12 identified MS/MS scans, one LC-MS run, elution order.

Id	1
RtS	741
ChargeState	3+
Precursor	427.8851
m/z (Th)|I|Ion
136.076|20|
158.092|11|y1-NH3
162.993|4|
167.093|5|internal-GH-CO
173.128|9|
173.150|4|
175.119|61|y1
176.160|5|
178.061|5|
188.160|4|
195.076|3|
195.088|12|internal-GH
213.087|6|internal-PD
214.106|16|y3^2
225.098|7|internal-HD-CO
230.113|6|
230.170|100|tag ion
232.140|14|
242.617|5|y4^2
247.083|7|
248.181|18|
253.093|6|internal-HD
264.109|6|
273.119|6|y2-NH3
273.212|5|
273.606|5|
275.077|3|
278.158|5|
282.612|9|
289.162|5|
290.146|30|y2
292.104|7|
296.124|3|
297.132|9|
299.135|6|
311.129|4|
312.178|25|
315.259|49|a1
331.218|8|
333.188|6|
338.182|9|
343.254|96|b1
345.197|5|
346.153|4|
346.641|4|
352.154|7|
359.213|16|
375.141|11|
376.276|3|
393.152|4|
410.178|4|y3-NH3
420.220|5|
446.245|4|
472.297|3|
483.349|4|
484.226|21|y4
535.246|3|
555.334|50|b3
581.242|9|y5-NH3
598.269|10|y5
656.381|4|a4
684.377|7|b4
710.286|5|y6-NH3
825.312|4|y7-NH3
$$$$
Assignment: [+229.1629]-IPDENGHDR
Certainty: firm

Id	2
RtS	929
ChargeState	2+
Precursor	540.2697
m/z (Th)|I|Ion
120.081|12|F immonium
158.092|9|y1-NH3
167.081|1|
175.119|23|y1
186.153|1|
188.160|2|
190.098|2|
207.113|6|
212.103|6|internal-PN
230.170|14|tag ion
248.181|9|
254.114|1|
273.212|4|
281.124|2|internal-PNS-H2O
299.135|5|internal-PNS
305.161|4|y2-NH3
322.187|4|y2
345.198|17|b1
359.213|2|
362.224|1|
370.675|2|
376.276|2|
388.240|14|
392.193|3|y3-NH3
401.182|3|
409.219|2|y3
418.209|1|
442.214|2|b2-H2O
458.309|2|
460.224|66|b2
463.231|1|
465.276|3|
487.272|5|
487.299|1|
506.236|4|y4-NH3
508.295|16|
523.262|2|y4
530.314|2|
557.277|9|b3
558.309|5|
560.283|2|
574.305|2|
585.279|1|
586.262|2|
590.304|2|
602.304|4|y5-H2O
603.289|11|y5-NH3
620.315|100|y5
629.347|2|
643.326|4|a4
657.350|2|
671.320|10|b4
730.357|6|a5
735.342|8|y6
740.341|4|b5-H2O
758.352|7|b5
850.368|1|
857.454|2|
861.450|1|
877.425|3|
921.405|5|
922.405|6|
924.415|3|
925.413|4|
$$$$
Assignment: [+229.1629]-DDPNSFR
Certainty: firm
Taxon: Rattus norvegicus

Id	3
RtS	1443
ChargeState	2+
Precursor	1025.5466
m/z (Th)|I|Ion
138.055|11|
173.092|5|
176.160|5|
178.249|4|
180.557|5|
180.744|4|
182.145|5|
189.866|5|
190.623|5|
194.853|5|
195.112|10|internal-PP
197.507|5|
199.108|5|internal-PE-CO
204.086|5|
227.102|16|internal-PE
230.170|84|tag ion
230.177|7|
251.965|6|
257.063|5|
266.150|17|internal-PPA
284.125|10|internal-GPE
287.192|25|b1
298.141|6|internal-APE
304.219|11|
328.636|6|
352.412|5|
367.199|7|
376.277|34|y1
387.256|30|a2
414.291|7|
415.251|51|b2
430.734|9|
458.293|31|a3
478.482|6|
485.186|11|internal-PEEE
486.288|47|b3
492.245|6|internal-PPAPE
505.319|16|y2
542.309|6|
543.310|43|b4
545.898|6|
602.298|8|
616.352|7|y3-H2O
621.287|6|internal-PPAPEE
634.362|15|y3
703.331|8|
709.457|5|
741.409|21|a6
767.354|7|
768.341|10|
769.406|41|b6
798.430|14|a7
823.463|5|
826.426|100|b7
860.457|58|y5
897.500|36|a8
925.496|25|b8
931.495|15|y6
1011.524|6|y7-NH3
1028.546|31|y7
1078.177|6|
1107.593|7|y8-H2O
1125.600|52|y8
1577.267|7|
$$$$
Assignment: [+229.1629]-GQAGPEGVPPAPEEEK[+229.1629]
Certainty: firm
Taxon: Rattus norvegicus

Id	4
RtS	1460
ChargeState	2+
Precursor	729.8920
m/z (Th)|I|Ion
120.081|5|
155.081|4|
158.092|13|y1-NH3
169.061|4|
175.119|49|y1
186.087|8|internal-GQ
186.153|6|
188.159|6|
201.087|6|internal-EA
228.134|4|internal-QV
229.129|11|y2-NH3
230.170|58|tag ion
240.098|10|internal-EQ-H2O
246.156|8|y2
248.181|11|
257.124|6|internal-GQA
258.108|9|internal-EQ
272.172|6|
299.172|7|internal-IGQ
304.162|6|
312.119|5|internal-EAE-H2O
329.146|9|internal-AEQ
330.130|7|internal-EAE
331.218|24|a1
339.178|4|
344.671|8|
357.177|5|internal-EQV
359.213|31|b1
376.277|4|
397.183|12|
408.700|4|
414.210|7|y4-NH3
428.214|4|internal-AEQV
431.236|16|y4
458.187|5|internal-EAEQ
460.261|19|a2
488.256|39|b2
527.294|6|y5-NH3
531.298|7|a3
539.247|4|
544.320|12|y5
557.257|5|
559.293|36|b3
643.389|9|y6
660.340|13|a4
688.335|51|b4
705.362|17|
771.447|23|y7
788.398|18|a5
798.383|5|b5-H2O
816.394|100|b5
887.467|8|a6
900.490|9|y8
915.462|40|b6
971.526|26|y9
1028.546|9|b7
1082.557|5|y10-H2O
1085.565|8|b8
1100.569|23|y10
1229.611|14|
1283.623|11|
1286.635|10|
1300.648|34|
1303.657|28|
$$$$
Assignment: [+229.1629]-EEAEQVIGQAR
Certainty: firm
Taxon: Rattus norvegicus

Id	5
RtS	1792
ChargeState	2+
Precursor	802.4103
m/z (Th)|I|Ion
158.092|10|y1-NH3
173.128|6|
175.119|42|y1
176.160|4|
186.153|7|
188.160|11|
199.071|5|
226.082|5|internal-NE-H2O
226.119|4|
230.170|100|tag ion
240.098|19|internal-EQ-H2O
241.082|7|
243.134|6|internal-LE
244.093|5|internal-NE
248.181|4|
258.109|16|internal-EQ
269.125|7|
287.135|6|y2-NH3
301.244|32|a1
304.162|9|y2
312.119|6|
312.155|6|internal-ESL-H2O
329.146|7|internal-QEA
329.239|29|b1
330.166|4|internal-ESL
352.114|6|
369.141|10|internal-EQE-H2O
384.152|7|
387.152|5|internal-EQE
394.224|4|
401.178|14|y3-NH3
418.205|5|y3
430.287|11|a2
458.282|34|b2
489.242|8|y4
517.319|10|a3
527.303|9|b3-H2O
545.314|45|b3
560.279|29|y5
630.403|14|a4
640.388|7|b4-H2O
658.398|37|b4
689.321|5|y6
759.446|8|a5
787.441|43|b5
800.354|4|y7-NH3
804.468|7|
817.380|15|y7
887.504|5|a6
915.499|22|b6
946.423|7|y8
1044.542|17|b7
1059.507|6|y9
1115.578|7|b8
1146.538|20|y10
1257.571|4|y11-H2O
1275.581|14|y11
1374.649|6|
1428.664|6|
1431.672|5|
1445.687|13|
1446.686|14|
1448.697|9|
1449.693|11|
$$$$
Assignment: [+229.1629]-VESLEQEAANER
Certainty: firm
Taxon: Rattus norvegicus

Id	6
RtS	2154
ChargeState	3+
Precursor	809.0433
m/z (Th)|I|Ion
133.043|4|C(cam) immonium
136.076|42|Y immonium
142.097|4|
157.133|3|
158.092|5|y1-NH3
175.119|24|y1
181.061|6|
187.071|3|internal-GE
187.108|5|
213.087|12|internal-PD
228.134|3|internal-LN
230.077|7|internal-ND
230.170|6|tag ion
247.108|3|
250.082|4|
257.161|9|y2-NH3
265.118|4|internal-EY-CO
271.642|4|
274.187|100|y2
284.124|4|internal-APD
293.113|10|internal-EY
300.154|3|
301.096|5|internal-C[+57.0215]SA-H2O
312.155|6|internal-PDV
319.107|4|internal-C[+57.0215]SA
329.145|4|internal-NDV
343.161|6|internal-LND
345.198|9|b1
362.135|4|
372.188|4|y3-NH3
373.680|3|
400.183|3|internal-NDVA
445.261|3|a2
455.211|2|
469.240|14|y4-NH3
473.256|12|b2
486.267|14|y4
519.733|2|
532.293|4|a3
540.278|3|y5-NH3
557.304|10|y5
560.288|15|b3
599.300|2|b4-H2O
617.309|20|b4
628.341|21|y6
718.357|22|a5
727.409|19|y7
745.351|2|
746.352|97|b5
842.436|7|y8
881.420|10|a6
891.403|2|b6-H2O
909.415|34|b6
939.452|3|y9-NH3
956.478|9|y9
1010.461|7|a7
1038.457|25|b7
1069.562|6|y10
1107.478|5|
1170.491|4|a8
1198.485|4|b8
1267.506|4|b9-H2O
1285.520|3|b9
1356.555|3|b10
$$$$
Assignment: [+229.1629]-DQSGEYEC[+57.0215]SALNDVAAPDVR
Certainty: firm
Taxon: Rattus norvegicus

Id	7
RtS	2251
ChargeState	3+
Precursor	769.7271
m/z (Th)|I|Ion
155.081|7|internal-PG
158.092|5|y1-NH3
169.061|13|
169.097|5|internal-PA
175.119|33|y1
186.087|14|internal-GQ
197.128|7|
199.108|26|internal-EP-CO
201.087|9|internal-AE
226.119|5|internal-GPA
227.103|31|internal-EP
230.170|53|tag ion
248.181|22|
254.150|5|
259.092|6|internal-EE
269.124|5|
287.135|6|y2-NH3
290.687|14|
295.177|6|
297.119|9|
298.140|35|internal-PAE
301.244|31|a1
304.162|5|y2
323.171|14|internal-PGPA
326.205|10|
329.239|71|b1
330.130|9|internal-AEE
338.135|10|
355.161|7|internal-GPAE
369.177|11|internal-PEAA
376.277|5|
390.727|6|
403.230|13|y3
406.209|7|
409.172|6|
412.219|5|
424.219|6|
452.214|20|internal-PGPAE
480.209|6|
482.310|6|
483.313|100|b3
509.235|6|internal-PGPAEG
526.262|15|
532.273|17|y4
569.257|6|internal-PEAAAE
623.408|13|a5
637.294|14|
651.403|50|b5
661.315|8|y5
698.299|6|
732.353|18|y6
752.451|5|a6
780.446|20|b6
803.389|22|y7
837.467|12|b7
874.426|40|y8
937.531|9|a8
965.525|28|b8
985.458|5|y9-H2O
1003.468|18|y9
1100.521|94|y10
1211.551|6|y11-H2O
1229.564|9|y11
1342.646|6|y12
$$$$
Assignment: [+229.1629]-VPGPAEGQLEPEAAAEEVER
Certainty: firm

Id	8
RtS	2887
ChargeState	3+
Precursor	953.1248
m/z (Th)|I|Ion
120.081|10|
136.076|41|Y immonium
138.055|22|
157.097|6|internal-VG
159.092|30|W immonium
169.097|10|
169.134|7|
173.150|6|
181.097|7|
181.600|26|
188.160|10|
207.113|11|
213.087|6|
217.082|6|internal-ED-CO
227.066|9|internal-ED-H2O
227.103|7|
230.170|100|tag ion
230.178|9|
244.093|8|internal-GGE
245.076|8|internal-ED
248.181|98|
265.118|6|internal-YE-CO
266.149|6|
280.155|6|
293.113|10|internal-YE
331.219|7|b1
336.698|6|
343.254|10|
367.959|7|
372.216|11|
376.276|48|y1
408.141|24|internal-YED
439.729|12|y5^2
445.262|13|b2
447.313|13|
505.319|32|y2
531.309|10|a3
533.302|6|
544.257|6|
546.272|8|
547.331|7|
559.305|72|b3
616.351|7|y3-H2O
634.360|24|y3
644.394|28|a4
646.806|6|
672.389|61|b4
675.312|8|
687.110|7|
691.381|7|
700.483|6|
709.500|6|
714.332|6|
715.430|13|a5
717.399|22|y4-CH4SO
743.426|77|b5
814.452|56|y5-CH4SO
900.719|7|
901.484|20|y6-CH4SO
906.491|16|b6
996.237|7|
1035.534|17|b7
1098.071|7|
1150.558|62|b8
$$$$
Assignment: [+229.1629]-TNNIAYEDVVGGEDWSPM[+15.9949]EEK[+229.1629]
Certainty: firm

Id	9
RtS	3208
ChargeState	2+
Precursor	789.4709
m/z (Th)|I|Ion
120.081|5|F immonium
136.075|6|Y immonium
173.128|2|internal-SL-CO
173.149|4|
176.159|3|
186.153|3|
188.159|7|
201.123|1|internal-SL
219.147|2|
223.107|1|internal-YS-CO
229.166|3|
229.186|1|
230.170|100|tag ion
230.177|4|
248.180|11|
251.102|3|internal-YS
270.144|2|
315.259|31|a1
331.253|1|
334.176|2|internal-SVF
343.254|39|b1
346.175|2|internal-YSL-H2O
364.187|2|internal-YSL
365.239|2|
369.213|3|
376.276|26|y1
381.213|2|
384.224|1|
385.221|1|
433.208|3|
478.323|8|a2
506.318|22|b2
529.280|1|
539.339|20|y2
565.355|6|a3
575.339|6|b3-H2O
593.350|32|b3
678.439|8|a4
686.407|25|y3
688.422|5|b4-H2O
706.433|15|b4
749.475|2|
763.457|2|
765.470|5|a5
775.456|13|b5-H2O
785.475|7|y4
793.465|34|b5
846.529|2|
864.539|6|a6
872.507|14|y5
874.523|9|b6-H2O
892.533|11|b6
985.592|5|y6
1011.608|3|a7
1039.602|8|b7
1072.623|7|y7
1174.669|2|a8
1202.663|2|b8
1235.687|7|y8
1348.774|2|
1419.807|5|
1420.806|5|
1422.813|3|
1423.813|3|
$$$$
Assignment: [+229.1629]-LYSLSVFYK[+229.1629]
Certainty: firm
Taxon: Rattus norvegicus

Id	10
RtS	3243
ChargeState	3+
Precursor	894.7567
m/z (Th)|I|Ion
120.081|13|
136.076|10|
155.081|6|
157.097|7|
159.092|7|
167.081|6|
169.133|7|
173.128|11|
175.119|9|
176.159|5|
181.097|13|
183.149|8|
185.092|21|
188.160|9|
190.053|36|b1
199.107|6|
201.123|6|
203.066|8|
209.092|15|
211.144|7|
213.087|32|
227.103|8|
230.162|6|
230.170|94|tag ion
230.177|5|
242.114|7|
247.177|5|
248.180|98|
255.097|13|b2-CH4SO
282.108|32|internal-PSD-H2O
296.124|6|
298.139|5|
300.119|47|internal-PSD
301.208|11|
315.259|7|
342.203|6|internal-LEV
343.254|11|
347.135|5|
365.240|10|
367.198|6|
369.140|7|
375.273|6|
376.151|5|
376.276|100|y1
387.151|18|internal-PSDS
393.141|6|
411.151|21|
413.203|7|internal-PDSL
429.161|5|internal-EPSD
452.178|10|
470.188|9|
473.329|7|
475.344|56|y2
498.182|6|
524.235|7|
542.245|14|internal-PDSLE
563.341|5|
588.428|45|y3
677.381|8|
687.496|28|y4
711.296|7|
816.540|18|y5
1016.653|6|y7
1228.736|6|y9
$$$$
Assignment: [+42.0106]-M[+15.9949]EPSDSTSTAMEEPDSLEVLVK[+229.1629]
Certainty: good
Other possibilities: [+42.0106]-MEPSDSTSTAM[+15.9949]EEPDSLEVLVK[+229.1629] - speculative

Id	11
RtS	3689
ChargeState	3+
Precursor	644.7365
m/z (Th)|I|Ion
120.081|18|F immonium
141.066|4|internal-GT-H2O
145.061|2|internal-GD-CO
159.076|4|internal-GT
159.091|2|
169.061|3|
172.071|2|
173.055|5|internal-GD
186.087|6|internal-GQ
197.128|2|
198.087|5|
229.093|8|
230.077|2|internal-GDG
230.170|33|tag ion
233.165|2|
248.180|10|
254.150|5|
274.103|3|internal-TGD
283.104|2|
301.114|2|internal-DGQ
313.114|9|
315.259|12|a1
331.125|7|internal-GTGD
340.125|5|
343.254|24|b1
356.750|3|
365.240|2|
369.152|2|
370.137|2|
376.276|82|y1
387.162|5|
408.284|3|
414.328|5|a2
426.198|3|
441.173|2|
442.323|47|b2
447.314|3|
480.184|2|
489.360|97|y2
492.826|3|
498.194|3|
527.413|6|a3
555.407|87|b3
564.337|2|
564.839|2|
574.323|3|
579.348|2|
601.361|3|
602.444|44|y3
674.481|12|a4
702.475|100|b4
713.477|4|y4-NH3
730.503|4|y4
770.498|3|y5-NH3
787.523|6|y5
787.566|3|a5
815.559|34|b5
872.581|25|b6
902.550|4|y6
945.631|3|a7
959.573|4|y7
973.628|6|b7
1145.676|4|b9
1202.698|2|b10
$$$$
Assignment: [+229.1629]-IVLFLGTGDGQLLK[+229.1629]
Certainty: firm

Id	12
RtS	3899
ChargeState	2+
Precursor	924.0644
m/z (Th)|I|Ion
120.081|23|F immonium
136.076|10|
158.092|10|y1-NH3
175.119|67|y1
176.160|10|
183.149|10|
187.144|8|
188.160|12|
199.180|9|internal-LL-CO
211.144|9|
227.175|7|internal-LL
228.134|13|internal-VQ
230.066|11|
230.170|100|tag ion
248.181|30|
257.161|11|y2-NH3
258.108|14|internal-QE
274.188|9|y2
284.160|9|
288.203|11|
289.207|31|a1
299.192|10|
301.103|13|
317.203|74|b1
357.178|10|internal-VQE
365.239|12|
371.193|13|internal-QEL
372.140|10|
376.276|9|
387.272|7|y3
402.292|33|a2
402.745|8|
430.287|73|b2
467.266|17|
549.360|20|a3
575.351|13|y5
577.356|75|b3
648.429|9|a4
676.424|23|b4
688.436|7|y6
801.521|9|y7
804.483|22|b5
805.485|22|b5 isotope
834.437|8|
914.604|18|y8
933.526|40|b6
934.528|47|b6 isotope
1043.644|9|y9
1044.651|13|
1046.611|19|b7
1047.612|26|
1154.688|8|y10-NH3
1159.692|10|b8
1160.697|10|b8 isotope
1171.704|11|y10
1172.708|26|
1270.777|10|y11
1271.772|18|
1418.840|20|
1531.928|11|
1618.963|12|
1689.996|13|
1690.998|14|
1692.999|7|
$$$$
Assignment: [+229.1629]-SLFVQELLLSTLVR
Certainty: firm

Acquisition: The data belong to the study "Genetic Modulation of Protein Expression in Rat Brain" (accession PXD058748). The sample was prepared from Rattus norvegicus. The digesting enzyme was trypsin. Instrument: Orbitrap Fusion (fragmentation by HCD).